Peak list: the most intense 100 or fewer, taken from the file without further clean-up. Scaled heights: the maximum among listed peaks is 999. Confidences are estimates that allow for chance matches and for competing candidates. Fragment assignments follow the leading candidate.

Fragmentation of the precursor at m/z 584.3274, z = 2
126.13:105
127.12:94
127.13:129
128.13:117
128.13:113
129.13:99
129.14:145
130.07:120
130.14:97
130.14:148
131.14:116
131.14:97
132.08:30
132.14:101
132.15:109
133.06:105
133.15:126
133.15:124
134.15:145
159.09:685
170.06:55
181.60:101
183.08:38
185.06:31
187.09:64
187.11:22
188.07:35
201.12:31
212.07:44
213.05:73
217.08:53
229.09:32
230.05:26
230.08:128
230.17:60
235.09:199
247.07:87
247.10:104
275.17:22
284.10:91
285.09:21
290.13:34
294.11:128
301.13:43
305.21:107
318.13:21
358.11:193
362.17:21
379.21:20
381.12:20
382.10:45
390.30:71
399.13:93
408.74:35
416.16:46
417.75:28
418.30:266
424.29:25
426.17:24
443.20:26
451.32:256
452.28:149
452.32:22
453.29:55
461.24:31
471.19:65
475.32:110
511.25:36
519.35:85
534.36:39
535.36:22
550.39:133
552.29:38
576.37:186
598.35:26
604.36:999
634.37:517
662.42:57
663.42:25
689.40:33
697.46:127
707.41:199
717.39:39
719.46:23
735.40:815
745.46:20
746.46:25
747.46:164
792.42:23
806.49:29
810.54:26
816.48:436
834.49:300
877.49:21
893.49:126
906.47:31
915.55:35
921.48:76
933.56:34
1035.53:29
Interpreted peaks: y2 +TD = 235.09 | b1 +(tmtpro)-L = 418.30 | b2 +T = 519.35 | b3 +D = 634.37 | b4 +I = 747.46 | b5 +S = 834.49 | b6 +V = 933.56 | y2-H2O = 217.08 | b5-H2O = 816.48 | b6-H2O = 915.55 | a1 = 390.30 | a4 = 719.46 | a5 = 806.49 | tag ion = 305.21 | reporter = 126.13 | reporter = 127.12 | reporter = 127.13 | reporter = 128.13 | reporter = 128.13 | reporter = 129.13 | reporter = 129.14 | reporter = 130.14 | reporter = 130.14 | reporter = 131.14 | reporter = 131.14 | reporter = 132.14 | reporter = 132.15 | reporter = 133.15 | reporter = 133.15 | reporter = 134.15
Ranking:
1. (tmtpro)-LTDISVTD (confident, 99%)
Formula: C44[13C]7H87N9[15N]2O19
Error: +4.0 ppm
Bonds covered: 6 of 7
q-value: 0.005
From protein: U6 snRNA-associated Sm-like protein LSm2 (Lsm2, O35900)
Location: 40-47
Species: Mus musculus
Observed mass: 1166.640 Da
Peptide ends: one end was not made by the enzyme

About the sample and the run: The sample material stems from Mus musculus. Enzyme: trypsin. The mass spectrometer used was Orbitrap Eclipse, with HCD as the fragmentation method.